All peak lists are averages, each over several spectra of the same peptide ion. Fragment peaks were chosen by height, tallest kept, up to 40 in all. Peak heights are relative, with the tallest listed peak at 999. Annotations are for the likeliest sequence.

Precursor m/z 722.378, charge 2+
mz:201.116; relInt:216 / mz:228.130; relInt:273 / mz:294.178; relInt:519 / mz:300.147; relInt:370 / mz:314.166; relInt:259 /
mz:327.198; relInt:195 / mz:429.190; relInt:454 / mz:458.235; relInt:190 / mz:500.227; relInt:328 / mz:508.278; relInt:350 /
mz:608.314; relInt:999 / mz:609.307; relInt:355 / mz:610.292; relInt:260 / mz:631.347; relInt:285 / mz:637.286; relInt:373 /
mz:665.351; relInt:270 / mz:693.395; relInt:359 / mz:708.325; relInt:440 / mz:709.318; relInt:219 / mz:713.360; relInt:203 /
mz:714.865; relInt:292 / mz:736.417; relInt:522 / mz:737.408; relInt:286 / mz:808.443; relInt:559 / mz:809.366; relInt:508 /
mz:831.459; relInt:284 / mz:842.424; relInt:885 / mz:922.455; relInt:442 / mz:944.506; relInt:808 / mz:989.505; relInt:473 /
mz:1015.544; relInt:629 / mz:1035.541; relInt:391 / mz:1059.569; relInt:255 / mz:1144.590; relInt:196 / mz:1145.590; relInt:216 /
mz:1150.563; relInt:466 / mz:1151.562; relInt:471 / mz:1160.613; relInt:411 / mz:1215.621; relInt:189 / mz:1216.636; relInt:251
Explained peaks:
ion	m/z
y(2)	294.178
y(6)	736.417
y(8)	944.506
y(9)	1015.544
y(9)^2	508.278
y(10)	1144.590
y(11)	1215.621
y(11)^2	608.314
b(3)	300.147
b(4)	429.190
b(5)	500.227
b(6)	637.286
b(7)	708.325
b(8)	809.366
b(9)	922.455
b(10)	1035.541
b(11)	1150.563
a(2)	201.116
precursor-H2O^2	713.360
internal LAE	314.166
b(7) M+1	709.318
y(6) M+1	737.408
y(10) M+1	1145.590
b(11) M+1	1151.562
y(11) M+1	1216.636
Hits:
1. DLAEAHATLLDFK: 99%
Mods: none
Cleavages seen: 10 of 12
Order not shown by the fragments: D1-L2, F12-K13

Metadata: In terms of species, the sample is from Zea mays. Fragmentation type: CID.